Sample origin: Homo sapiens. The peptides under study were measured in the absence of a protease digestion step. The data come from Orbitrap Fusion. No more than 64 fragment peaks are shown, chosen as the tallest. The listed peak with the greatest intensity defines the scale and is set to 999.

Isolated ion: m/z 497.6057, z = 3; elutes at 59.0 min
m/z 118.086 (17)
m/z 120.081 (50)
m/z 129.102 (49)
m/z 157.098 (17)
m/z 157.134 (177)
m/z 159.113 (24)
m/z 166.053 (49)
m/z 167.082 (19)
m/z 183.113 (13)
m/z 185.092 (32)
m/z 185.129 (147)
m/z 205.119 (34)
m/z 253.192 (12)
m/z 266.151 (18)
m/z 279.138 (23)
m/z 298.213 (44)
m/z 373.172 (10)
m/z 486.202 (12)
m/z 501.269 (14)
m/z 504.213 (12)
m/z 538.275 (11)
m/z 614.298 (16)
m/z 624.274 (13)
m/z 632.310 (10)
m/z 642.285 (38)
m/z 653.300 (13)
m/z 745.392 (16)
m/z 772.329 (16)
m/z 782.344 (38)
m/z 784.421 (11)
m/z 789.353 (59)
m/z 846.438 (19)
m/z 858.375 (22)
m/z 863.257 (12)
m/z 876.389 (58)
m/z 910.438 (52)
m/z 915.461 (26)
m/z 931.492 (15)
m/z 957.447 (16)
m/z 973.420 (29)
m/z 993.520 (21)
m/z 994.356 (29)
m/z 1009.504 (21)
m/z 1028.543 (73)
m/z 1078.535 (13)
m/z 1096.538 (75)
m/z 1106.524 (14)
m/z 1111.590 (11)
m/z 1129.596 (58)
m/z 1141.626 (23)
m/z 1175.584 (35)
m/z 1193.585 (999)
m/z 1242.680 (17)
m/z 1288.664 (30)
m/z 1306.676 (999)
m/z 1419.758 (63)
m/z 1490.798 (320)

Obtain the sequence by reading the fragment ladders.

Given a precursor m/z of 497.6057 and a charge of 3+, the neutral mass equals 1489.795 Da.

y ions read from the C-terminal end; the starting point is water plus a proton (19.018):
y1 166.053: +147.035 = M(+15.99)
y2 279.138: +113.085 = L/I
y4 538.275: +259.137 = a gap consistent with K + M
y5 653.300: +115.025 = D
y6 782.344: +129.044 = E
y7 910.438: +128.094 = K
y8 1009.504: +99.066 = V
y9 1096.538: +87.034 = S
y10 1193.585: +97.047 = P
y11 1306.676: +113.091 = L/I
y12 1419.758: +113.082 = L/I
From the end of the y ladder to the whole peptide (MH+): 71.04 = A

The b series is read from the N-terminus and starts from a proton (1.007):
b2 185.129: +184.122 = a gap consistent with A + L/I
b3 298.213: +113.084 = L/I

So far the sequence reads ALLPSVKED<gap 259.137>LM[Oxidation], with masses in place of the unread parts. L = Leu or Ile.

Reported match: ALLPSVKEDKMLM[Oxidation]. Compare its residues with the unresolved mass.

KM accounts for the 259.137 gap (calc. 259.135).
The whole peptide comes to 1489.788 Da, against 1489.795 measured.

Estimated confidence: high, 95%
Ion assignments: 157.098 = PS-CO internal, 157.134 = a2, 166.053 = y1, 167.082 = PS-H2O internal, 185.092 = PS internal, 185.129 = b2, 279.138 = y2, 298.213 = b3, 373.172 = KED internal, 501.269 = KEDK internal, 504.213 = EDKM internal, 538.275 = y4, 653.300 = y5, 782.344 = y6, 846.438 = y7-CH4SO, 910.438 = y7, 1009.504 = y8, 1078.535 = y9-H2O, 1096.538 = y9, 1129.596 = y10-CH4SO, 1175.584 = y10-H2O, 1193.585 = y10, 1242.680 = y11-CH4SO, 1288.664 = y11-H2O, 1306.676 = y11, 1419.758 = y12, 1490.798 = precursor